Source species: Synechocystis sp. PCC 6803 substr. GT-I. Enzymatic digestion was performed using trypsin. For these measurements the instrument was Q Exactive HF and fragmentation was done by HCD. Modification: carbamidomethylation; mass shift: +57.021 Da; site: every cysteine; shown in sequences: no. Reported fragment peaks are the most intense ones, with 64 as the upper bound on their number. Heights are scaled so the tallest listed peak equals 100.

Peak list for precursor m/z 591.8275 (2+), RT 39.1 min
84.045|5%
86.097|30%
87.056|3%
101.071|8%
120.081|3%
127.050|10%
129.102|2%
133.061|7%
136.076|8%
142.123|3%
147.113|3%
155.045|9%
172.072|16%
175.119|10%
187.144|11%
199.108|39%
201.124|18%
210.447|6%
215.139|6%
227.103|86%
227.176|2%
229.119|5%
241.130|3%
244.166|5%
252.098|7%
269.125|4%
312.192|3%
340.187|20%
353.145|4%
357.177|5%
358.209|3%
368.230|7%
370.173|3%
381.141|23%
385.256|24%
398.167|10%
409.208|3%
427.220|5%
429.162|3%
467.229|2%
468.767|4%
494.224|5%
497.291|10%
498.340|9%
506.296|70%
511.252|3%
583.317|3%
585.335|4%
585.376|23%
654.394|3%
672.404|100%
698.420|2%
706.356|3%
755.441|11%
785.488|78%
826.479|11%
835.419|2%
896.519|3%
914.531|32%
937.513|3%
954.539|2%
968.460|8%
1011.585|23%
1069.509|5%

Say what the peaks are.
mz,ion
175.119,y1
385.256,y3
498.340,y4
585.376,y5
672.404,y6
785.488,y7
914.531,y8
1011.585,y9
506.296,y9++
172.072,b2
269.125,b3
398.167,b4
511.252,b5
368.230,y3-NH3
654.394,y6-H2O
896.519,y8-H2O
497.291,y9-H2O++
155.045,b2-NH3
252.098,b3-NH3
381.141,b4-NH3
494.224,b5-NH3
241.130,a3
370.173,a4
583.317,parent-NH3++
199.108,internal PE-CO
201.124,internal IS
227.103,internal PE
340.187,internal PEI
427.220,internal PEIS
84.045,Imm-E-H2O
86.097,Imm-L/I
87.056,Imm-N

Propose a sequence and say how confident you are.
GNPEISSLPLR
ID confidence: 0.99

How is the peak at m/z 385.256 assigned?
The peak at m/z 385.256 is assigned to y3, which represents the last 3 residues (PLR), charge 1+.